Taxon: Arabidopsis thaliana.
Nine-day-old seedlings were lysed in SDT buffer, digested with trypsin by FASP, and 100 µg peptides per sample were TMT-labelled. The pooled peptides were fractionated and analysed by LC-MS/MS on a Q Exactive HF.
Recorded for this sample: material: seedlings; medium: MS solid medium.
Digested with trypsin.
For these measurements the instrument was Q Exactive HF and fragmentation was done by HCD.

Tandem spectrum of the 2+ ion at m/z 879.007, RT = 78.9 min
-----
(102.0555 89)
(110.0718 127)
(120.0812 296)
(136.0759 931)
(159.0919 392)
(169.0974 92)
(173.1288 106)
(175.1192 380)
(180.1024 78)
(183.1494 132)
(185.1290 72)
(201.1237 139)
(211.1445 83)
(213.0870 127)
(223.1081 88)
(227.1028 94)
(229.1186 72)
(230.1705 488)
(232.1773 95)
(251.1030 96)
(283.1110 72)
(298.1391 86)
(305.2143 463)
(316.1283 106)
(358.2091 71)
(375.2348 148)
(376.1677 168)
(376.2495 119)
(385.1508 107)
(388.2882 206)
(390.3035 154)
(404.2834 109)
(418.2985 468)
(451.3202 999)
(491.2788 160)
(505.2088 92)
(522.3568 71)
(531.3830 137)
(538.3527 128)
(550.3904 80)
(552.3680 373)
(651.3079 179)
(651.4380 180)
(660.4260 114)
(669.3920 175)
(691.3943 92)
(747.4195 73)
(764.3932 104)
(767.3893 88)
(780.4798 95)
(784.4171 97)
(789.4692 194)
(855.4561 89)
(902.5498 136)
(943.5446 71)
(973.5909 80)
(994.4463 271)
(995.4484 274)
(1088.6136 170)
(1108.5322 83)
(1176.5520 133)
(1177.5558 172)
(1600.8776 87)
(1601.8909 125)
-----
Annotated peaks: 451.32 y1 | 538.35 y2 | 669.39 y3 | 784.42 y4 | 855.46 y5 | 418.30 b1 | 531.38 b2 | 660.43 b3 | 789.47 b4 | 902.55 b5 | 973.59 b6 | 1088.61 b7 | 767.39 y4-17 | 390.30 a1 | 102.06 E immonium | 305.21 cleaved tag
Candidate peptides:
1. [TMTpro]-LIEELADMSK[TMTpro]	almost certain
PTMs: a TMTpro tag on the N-terminus and a TMTpro tag on K10
Molecular formula: C65[13C]14H135N13[15N]4O24S
Share of listed intensity explained: 31%
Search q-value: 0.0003
Residues the ladder does not order: none